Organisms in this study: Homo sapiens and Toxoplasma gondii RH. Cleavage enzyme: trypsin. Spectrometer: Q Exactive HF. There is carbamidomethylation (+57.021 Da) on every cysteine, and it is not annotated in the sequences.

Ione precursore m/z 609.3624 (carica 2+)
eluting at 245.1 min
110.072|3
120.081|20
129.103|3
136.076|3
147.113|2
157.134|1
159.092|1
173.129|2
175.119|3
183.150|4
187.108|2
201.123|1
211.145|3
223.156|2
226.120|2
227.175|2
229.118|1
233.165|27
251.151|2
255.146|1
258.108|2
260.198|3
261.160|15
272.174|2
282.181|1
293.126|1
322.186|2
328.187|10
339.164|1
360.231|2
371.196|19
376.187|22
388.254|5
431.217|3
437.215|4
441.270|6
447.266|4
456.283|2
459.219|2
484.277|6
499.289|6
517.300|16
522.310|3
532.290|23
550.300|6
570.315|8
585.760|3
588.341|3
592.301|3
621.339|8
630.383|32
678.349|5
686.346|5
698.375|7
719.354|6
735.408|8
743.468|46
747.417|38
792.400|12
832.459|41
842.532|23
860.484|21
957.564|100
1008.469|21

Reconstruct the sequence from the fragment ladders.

The precursor has m/z 609.3624 and charge 2+, which gives a neutral mass of 1216.710 Da.

y-ion series, C-terminus onward, starting at 19.018 (water plus a proton):
y1 147.113: +128.095 = K
y2 260.198: +113.085 = L/I
y3 388.254: +128.056 = Q
y4 517.300: +129.046 = E
y5 630.383: +113.083 = L/I
y6 743.468: +113.085 = L/I
y7 842.532: +99.064 = V
y8 957.564: +115.032 = D
Subtracting the last y ion from MH+: 260.15 = a gap consistent with F + L/I

b ladder, starting at 1.007 for a proton, read from the N-terminus:
b2 261.160: +260.153 = a gap consistent with F + L/I
b3 376.187: +115.027 = D
b5 588.341: +212.154 = a gap consistent with L/I + V

Sequence with mass gaps: [gap 260.153]DVLLEQLK. L is written for L/I.

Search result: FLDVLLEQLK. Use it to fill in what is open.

- FL: calculated 260.152, observed 260.153
Its calculated mass is 1216.707 Da, and the precursor gives 1216.710.

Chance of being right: 99%
Fragment annotation:
mz,ion
120.081,imm(F)
129.103,y1-H2O
147.113,y1
201.123,int(LD-CO)
227.175,int(LL)
229.118,int(LD)
233.165,a2
258.108,int(EQ)
260.198,y2
261.160,b2
328.187,int(LDV)
371.196,int(LEQ)
376.187,b3
388.254,y3
441.270,int(LDVL)
484.277,int(LLEQ)
499.289,y4-H2O
517.300,y4
588.341,b5
630.383,y5
743.468,y6
842.532,y7
957.564,y8